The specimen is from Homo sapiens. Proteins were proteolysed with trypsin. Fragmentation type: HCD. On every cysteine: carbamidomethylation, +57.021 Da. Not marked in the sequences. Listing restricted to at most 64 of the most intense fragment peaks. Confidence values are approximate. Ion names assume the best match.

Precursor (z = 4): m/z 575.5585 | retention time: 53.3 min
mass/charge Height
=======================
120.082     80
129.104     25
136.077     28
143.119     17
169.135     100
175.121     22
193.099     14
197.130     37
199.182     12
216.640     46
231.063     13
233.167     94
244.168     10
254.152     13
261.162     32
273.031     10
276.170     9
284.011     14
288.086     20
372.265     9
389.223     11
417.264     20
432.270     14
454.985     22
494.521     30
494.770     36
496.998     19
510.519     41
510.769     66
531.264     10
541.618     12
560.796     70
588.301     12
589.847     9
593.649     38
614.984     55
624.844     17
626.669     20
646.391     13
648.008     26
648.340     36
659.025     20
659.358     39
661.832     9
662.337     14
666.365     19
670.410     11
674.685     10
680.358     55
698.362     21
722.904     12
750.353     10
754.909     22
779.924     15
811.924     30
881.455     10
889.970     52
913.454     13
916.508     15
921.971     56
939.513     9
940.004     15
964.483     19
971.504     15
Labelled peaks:
| m/z | ion |
|---|---|
| 120.082 | imm(F) |
| 136.077 | imm(Y) |
| 169.135 | int PV-CO |
| 175.121 | y1 |
| 197.130 | int PV |
| 216.640 | y3++ |
| 233.167 | a2 |
| 254.152 | int PVG |
| 261.162 | b2 |
| 389.223 | int LM(ox)K |
| 432.270 | y3 |
| 510.519 | y17++++ |
| 510.769 | y17++++ M+1 |
| 531.264 | int PVGYN |
| 541.618 | y13+++ |
| 560.796 | y9++ |
| 614.984 | y15+++ |
| 624.844 | y10++ |
| 648.008 | y16+++ |
| 648.340 | y16+++ M+1 |
| 659.358 | b6-H2O |
| 666.365 | y11-CH4SO++ |
| 680.358 | y17+++ |
| 698.362 | y11++ |
| 722.904 | y12-CH4SO++ |
| 754.909 | y12++ |
| 779.924 | y13-CH4SO++ |
| 811.924 | y13++ |
| 889.970 | y15-CH4SO++ |
| 913.454 | y15-NH3++ |
| 921.971 | y15++ |
| 971.504 | y16++ |
Proposed sequence: LFPVGYNLM(ox)KPFLSEDTRR [very strong, 99%]
Mods: oxidation on M9
Theoretical neutral mass: 2298.1831 Da
Precursor mass error: +9.5 ppm
Intensity explained: 69%
Bond coverage: 10 of 18
From protein: SEC14-like protein 3 (SEC14L3, Q9UDX4)
Protein positions: 197-215